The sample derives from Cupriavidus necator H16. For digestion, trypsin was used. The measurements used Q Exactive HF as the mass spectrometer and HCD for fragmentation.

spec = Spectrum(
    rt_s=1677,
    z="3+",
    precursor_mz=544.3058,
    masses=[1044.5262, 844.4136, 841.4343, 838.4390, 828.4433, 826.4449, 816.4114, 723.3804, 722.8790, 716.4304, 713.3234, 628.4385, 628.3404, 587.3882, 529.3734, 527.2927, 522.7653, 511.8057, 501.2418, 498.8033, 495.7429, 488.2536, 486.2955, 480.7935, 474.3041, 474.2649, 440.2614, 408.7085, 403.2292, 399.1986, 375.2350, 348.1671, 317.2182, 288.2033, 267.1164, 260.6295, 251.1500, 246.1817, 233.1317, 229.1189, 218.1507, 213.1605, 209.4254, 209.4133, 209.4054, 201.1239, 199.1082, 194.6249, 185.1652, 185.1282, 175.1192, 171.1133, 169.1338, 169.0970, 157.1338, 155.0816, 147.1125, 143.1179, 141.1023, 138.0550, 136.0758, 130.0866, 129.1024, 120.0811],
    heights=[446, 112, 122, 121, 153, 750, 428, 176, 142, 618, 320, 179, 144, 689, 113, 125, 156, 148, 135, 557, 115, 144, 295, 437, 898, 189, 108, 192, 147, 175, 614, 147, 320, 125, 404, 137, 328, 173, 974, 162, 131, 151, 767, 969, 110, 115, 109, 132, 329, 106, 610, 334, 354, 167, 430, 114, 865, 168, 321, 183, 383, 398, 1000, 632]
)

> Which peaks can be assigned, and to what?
{"y1 +R": 175.12, "y3 +TV": 375.24, "y4 +V": 474.30, "y5 +I": 587.39, "y6 +E": 716.43, "b2^2 +KK": 129.10, "b7": 816.41, "b7^2": 408.71, "b9 +VE": 1044.53, "b9^2": 522.77}

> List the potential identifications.
1. KKLEDSDVEIVTVR (high, 99%)

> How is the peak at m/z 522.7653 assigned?
The ion b9^2 accounts for m/z 522.7653: the first 9 residues (KKLEDSDVE), charge 2+.

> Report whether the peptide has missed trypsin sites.
2, on the C-terminal side of K1 and K2.

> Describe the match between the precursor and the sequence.
The m/z should be 544.3052 in theory, so the error is +1.1 ppm.

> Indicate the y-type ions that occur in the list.
y1, y3, y4, y5 and y6.